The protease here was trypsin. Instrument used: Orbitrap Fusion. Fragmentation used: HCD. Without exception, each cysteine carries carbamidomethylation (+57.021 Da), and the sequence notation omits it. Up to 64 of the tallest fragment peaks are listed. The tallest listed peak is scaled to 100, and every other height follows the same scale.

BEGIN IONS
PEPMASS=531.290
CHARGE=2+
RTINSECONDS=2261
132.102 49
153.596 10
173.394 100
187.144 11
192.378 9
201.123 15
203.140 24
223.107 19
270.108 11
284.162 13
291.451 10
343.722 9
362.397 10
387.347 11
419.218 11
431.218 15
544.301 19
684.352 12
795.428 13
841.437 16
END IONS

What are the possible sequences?
#1 ISTLEVESAL (confident)

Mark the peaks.
132.102 y1, 203.140 y2, 419.218 y4, 201.123 b2, 544.301 b5, 284.162 b3-H2O, 841.437 b8-H2O, 431.218 internal STLE

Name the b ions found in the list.
b2 and b5.

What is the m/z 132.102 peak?
Peak m/z 132.102 -> y1: the last residue (L), charge 1+.